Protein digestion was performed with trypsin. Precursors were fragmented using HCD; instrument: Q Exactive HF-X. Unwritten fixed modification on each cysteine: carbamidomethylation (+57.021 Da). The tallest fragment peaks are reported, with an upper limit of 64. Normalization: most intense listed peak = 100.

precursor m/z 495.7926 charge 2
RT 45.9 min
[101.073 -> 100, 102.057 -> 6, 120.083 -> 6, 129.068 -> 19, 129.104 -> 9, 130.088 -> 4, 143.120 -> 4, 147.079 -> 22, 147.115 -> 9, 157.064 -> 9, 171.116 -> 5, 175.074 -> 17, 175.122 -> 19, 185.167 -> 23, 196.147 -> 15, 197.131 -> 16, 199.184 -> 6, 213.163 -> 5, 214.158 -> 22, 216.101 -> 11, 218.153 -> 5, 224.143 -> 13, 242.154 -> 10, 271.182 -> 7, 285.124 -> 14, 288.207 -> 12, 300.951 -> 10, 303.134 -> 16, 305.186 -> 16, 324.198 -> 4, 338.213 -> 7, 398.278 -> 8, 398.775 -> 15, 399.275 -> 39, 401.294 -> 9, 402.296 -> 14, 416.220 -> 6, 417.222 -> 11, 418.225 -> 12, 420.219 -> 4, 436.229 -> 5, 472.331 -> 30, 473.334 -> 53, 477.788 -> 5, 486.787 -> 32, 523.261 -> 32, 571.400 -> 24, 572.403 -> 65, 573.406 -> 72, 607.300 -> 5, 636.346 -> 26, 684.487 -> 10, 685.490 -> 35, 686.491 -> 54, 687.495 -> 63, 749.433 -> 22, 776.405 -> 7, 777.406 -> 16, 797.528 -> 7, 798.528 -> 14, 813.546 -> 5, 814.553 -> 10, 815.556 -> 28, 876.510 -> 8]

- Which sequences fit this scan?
  QLLLSMSAK
Estimated probability: 0.99

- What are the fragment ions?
  101.07,a1
129.10,y1-H2O
130.09,y1-NH3
147.12,y1
214.16,a2
218.15,y2
224.14,b2-H2O
242.15,b2
305.19,y3
338.21,b3-NH3
436.23,y4
486.79,precursor-H2O^2
523.26,y5
636.35,y6
749.43,y7

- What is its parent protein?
  phosphomevalonate kinase (MX635_00800, A0AAW8R9D7, Carnobacterium divergens), residues 280 to 288; the same sequence is also encoded elsewhere (other genes: 1).

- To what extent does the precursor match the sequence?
  We calculate m/z 495.7863, so the error is +12.8 ppm.

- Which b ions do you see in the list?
  b2.